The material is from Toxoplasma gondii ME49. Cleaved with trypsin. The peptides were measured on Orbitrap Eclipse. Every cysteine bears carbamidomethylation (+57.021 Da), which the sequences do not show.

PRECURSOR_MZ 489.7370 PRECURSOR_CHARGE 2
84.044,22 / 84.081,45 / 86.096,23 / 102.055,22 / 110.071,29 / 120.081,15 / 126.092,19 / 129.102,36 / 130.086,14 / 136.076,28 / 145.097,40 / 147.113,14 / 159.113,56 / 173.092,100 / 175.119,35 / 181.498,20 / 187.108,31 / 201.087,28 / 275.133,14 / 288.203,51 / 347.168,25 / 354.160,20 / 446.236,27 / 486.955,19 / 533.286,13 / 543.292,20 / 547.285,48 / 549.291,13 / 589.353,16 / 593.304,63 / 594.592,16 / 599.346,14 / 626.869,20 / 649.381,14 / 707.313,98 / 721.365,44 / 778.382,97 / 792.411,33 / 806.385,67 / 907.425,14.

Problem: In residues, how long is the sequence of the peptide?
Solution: A total of 9 residues.

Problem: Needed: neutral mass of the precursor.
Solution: 977.459 Da = 2 × (m/z − 1.00728).

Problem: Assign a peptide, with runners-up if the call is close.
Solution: AEGQFVGDR
Assignment confidence: very high

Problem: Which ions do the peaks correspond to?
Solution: 175.119 (y1) | 347.168 (y3) | 446.236 (y4) | 593.304 (y5) | 721.365 (y6) | 778.382 (y7) | 907.425 (y8) | 201.087 (b2) | 173.092 (a2) | 84.044 (Imm-E-H2O) | 102.055 (Imm-E) | 120.081 (Imm-F)